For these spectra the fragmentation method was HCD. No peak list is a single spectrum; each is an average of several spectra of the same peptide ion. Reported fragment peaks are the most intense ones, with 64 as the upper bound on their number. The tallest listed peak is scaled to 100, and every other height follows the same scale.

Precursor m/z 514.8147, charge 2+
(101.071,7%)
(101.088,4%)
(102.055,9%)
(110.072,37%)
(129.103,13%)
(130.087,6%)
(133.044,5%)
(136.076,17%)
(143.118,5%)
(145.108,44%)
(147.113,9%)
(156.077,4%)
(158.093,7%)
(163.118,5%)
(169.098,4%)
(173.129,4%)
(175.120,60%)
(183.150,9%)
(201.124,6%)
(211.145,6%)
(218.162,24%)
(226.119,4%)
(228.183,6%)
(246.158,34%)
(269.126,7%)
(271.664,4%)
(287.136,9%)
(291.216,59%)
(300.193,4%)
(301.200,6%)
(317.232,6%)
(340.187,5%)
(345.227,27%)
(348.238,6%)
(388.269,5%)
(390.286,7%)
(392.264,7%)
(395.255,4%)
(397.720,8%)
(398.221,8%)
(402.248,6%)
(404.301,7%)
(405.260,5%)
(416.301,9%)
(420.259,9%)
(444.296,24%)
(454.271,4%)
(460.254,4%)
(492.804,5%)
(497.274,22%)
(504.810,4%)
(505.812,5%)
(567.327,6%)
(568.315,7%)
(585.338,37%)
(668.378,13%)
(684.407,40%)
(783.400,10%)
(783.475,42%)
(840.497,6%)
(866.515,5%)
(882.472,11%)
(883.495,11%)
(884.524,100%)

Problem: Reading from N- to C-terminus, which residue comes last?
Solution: R = arginine.

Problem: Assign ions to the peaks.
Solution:
175.120 → y1 +R
585.338 → y5
684.407 → y6 +V
783.475 → y7 +V
246.158 → b1 +[iTRAQ4plex]-T
345.227 → b2 +V
444.296 → b3 +V
158.093 → y1-NH3
287.136 → y2-NH3
497.274 → y4-NH3
567.327 → y5-H2O
568.315 → y5-NH3
218.162 → a1
317.232 → a2
416.301 → a3
505.812 → precursor-H2O++
169.098 → internal-AP
183.150 → internal-PI-CO
211.145 → internal-PI
340.187 → internal-PIE
102.055 → imm(E)
145.108 → intact tag

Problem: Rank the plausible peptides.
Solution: [iTRAQ4plex]-TVVAPIER, probability 0.99

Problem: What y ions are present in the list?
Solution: y1, y5, y6 and y7.